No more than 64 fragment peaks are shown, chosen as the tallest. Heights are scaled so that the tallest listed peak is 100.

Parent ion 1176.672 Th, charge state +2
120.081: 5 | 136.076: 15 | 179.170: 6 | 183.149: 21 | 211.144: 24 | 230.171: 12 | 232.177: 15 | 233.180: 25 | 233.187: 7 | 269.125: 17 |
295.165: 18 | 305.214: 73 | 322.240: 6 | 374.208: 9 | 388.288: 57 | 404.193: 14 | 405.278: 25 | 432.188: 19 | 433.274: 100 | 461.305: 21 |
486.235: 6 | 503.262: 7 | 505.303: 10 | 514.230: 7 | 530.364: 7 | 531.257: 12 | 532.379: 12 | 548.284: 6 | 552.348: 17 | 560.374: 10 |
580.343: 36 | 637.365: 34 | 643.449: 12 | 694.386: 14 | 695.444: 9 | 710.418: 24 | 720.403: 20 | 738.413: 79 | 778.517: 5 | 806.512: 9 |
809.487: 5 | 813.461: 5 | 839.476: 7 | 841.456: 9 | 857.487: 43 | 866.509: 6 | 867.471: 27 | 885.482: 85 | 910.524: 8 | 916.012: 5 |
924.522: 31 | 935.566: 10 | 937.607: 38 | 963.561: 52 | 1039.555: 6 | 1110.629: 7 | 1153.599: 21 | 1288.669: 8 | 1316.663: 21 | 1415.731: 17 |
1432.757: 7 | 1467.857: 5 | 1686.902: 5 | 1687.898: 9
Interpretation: [TMTpro]-QFGTFPGNYVK[TMTpro]PLYL
Probability: 0.99
Other contenders: none in contention
Monoisotopic mass: 2351.3175 Da
Backbone bonds with an ion: 11 of 14
Protein: Sorbin and SH3 domain-containing protein 1 (Sorbs1, Q62417)
Residues whose order the peaks leave open: P6-G7, P12-L13, Y14-L15
Annotation: 120.081 (F immonium); 136.076 (Y immonium); 183.149 (int(PL-CO)); 211.144 (int(PL)); 269.125 (int(PGN)); 295.165 (y2+); 305.214 (tag ion); 374.208 (int(PLY)); 405.278 (a1+); 432.188 (int(PGNY)); 433.274 (b1+); 505.303 (y4+); 530.364 (int(K[TMTpro]P)); 531.257 (int(PGNYV)); 532.379 (int(VK[TMTpro])); 552.348 (a2+); 580.343 (b2+); 637.365 (b3+); 643.449 (int(K[TMTpro]PL)); 695.444 (int(YVK[TMTpro])); 710.418 (a4+); 720.403 (b4-H2O+); 738.413 (b4+); 806.512 (int(K[TMTpro]PLY)); 809.487 (int(NYVK[TMTpro])); 857.487 (a5+); 867.471 (b5-H2O+); 885.482 (b5+); 916.012 (b11-NH3++); 924.522 (b11++); 937.607 (y5+); 963.561 (int(PGNYVK[TMTpro])); 1039.555 (b7+); 1153.599 (b8+); 1288.669 (a9+); 1316.663 (b9+); 1415.731 (b10+); 1467.857 (y10+)

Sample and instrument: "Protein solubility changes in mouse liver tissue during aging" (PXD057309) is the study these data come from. Organism(s): Mus musculus. Liver fractions run on short gels, in-gel trypsin digestion, TMT 18-plex labelling, pooled, basic pH reverse-phase offline fractionation, nano C18 acidic LC-MS/MS (90 min) in data-dependent HCD mode. Recorded for this sample: run type: fraction series; material: liver; fraction: 15. The digestion used trypsin. For these measurements the instrument was Orbitrap Exploris 480 and fragmentation was done by HCD.